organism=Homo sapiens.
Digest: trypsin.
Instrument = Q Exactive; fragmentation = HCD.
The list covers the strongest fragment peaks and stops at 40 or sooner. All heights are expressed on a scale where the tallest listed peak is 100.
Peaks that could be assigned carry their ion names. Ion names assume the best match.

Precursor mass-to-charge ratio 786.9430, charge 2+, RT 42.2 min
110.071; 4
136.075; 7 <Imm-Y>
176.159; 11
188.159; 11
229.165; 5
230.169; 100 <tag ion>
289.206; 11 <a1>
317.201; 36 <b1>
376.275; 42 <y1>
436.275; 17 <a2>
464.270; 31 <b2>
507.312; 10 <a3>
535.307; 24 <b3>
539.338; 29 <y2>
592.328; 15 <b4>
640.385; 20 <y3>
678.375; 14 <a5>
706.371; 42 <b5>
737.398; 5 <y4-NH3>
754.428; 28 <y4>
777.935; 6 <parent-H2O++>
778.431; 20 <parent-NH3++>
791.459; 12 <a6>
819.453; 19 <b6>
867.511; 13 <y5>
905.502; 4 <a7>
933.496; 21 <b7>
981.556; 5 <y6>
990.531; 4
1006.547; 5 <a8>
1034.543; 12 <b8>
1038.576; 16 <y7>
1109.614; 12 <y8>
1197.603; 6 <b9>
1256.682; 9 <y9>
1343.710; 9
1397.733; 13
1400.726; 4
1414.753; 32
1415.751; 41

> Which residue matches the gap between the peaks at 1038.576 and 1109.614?
A residue mass of 71.037, that of alanine (A), matches the observed gap of 71.038.

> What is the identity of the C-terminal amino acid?
That is lysine (K).

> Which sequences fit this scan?
[TMT6plex]-SFAGNLNTYK[TMT6plex], probability 99%